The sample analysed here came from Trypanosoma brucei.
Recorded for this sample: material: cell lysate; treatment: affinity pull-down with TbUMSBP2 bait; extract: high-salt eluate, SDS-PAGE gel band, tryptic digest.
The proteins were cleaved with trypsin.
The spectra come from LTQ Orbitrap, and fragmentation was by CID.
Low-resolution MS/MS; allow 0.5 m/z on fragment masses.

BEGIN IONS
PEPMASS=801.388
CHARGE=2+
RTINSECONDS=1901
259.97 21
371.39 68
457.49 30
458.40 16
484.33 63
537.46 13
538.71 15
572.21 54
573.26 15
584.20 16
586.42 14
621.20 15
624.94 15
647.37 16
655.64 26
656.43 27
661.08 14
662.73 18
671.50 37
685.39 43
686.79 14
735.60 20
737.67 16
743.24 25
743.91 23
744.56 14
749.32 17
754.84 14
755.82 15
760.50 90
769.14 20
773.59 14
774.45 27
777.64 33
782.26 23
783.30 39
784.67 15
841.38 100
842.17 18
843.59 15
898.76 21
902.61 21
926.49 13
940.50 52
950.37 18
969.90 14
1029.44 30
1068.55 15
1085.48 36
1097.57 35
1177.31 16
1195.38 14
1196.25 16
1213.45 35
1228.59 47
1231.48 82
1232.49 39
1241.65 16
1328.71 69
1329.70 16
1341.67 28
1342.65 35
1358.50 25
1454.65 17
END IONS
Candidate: LC(cam)SGSFESSYLPVR [probable, 95%]
Modifications: carbamidomethylation on C2
Molecular formula: C70H108N18O23S
Monoisotopic mass: 1600.7555 Da
Matched intensity: 23%
Cleavages seen: 7 of 13
Source protein: Regulator of chromosome condensation (Tb11.01.2100, Q383P6)
Location: 295-308
Protein's organism: Trypanosoma brucei
Labelled peaks: y3 = 371.39 | y4 = 484.33 | y5 = 647.37 | y8 = 950.37 | y9 = 1097.57 | y11 = 1241.65 | y12 = 1328.71 | b11 = 1231.48 | b11 isotope = 1232.49 | y12 isotope = 1329.70